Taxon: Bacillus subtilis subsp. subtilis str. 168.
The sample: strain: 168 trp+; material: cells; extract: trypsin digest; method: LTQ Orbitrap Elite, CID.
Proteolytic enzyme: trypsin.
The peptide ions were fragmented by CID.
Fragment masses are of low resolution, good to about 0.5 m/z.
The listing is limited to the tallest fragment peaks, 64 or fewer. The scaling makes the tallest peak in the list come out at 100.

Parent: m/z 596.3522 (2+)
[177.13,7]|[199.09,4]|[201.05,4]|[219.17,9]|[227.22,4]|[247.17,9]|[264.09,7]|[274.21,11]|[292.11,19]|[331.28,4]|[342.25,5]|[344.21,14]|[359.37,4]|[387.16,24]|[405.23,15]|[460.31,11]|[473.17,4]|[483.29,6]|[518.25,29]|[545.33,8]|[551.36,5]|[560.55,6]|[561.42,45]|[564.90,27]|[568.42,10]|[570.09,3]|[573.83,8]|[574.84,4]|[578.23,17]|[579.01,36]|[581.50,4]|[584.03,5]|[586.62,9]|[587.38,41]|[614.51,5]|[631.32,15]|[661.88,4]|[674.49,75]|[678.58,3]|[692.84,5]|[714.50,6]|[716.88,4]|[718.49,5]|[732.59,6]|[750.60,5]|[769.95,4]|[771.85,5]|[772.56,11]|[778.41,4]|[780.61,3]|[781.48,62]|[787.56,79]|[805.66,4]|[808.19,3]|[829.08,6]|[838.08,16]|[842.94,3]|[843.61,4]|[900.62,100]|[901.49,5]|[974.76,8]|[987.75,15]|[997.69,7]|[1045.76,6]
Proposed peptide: (cam)-FSLLLTEIAK (confidence 0.80)
Measured neutral mass: 1190.690 Da
Marked peaks:
y3: 331.28
y4: 460.31
y5: 561.42
y6: 674.49
y7: 787.56
y8: 900.62
y9: 987.75
b2: 292.11
b3: 405.23
b4: 518.25
b5: 631.32
b6: 732.59
b9: 1045.76
b2-18: 274.21
b3-18: 387.16
b6-18: 714.50
b7-18: 843.61
a1: 177.13
a2: 264.09
p-18^2: 587.38
y8+i: 901.49